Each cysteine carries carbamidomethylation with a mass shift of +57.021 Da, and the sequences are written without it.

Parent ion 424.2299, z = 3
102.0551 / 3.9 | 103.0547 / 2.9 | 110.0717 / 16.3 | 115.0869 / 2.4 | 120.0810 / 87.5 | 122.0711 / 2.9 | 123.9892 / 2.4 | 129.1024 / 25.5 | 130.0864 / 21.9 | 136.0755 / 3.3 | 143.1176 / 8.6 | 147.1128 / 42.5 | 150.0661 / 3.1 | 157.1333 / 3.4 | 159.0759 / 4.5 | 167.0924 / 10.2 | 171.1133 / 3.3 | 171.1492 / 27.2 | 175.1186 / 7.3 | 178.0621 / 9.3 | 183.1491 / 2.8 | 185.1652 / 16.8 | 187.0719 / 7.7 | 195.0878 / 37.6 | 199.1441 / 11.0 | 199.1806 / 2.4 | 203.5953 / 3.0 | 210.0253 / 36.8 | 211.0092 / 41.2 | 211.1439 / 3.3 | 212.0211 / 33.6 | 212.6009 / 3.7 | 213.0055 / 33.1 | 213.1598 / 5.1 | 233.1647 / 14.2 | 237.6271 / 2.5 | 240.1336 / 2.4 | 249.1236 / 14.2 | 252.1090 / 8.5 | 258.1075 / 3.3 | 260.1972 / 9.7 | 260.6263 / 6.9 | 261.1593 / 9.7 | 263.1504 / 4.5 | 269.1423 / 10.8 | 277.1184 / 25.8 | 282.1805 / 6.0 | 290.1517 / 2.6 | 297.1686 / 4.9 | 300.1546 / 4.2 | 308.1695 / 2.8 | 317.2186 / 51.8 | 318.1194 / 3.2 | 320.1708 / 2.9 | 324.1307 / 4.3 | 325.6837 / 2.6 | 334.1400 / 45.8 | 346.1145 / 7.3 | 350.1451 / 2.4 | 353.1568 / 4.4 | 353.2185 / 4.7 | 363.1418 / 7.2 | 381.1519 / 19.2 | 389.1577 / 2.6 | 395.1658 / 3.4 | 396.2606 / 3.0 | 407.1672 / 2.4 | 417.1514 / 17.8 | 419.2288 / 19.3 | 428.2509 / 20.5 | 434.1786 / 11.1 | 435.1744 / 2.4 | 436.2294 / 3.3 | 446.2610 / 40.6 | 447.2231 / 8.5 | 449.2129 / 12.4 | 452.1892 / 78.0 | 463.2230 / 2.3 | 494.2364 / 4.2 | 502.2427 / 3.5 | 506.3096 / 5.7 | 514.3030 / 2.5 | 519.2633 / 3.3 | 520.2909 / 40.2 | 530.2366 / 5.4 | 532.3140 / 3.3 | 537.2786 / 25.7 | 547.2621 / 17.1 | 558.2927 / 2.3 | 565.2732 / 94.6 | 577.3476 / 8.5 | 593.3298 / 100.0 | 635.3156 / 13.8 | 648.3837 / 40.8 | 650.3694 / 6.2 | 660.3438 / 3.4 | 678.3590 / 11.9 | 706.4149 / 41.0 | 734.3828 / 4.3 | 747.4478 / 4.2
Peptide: GHGEALLFEGIK (very high)
Mods: none | Formula: C58H91N15O17 | Calculated monoisotopic mass: 1269.6717 Da | Bond coverage: 10 of 11 | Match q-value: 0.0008 | Protein: Protein-arginine deiminase type-4 (PADI4, Q9UM07) | Precursor neutral mass: 1269.668 Da | Cleavage: one end was not made by the enzyme
Annotation: imm. E = 102.06, imm. H = 110.07, imm. F = 120.08, y1-H2O = 129.10, y1-NH3 = 130.09, int(GI-CO) = 143.12, y1 = 147.11, int(GE-CO) = 159.08, a2 = 167.09, int(GI) = 171.11, int(GE) = 187.07, b2 = 195.09, int(LF-CO) = 233.16, int(FE-CO) = 249.12, b3 = 252.11, int(GEA) = 258.11, y2 = 260.20, int(LF) = 261.16, int(FE) = 277.12, y5²⁺ = 297.17, int(EGI) = 300.15, y3 = 317.22, int(HGE) = 324.13, int(FEG) = 334.14, a4 = 353.16, b4-H2O = 363.14, b4 = 381.15, int(HGEA) = 395.17, y4-H2O = 428.25, b5-H2O = 434.18, y4 = 446.26, int(LFEG) = 447.22, b5 = 452.19, a6 = 537.28, b6-H2O = 547.26, b6 = 565.27, y5 = 593.33, b7-H2O = 660.34, b7 = 678.36, y6 = 706.41

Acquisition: The protease here was trypsin. Fragmentation: HCD; instrument: Q Exactive.